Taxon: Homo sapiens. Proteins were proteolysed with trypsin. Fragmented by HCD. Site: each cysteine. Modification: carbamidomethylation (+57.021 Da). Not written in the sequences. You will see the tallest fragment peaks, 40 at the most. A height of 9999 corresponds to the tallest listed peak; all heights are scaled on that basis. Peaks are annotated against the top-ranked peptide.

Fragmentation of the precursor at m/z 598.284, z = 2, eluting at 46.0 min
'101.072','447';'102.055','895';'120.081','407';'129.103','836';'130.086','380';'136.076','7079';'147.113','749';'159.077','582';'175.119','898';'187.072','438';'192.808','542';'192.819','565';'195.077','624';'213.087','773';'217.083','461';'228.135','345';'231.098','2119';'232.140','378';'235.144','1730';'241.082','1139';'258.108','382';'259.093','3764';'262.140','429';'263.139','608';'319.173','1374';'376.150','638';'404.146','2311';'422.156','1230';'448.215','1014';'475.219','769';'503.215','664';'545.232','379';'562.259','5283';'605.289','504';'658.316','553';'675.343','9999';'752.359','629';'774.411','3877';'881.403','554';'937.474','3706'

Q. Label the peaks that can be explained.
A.
175.12  y1 +R
232.14  y2 +G
319.17  y3 +S
448.22  y4 +E
562.26  y5 +N
675.34  y6 +L
774.41  y7 +V
937.47  y8 +Y
259.09  b2 +Q[+0.9840]E
422.16  b3 +Y
545.23  y5-NH3
658.32  y6-NH3
241.08  b2-H2O
404.15  b3-H2O
503.22  b4-H2O
102.06  a1
231.10  a2
217.08  int ES
228.14  int LN
235.14  int YV-CO
263.14  int YV
136.08  immonium Y

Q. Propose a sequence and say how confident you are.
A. Q[+0.9840]EYVLNESGR
Confidence in the match: near certain, 99%
Other contenders: n/a

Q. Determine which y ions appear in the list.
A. y1, y2, y3, y4, y5, y6, y7 and y8.

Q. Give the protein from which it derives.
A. Protein-glutamine gamma-glutamyltransferase K (TGM1, P22735), residues 265 to 274.